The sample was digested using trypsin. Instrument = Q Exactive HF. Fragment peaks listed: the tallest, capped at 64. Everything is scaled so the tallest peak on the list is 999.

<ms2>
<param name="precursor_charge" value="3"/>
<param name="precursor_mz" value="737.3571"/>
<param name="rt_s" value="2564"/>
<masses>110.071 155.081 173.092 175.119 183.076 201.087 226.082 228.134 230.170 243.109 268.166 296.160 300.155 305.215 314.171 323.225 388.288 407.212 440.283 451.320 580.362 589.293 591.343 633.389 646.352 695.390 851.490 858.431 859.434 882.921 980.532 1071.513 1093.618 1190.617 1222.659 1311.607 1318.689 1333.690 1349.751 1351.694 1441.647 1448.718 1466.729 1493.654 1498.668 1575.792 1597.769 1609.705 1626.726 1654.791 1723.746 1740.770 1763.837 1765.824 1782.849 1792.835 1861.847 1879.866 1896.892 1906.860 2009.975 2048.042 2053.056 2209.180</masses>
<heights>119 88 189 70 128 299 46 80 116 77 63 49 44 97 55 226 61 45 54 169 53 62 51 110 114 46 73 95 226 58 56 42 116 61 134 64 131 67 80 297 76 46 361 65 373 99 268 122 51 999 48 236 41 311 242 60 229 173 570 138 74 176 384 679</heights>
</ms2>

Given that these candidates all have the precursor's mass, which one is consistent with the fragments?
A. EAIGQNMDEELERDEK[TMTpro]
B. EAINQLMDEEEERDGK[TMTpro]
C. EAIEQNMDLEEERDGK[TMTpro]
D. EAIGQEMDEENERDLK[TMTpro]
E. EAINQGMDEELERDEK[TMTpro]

Final answer: E, EAINQGMDEELERDEK[TMTpro]. Per candidate, the matched b and y ions number 14 for A, 7 for B, 5 for C, 5 for D and 16 for E.

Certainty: 0.99
Fragment matches: 173.092 (a2) | 183.076 (b2-H2O) | 201.087 (b2) | 228.134 (IN internal) | 243.109 (NQ internal) | 296.160 (b3-H2O) | 305.215 (tag ion) | 314.171 (b3) | 451.320 (y1) | 580.362 (y2) | 695.390 (y3) | 851.490 (y4) | 882.921 (y12-H2O++) | 980.532 (y5) | 1093.618 (y6) | 1222.659 (y7) | 1333.690 (y8-H2O) | 1351.694 (y8) | 1448.718 (y9-H2O) | 1466.729 (y9) | 1597.769 (y10) | 1654.791 (y11) | 1765.824 (y12-NH3) | 1782.849 (y12) | 1879.866 (y13-NH3) | 1896.892 (y13) | 2009.975 (y14)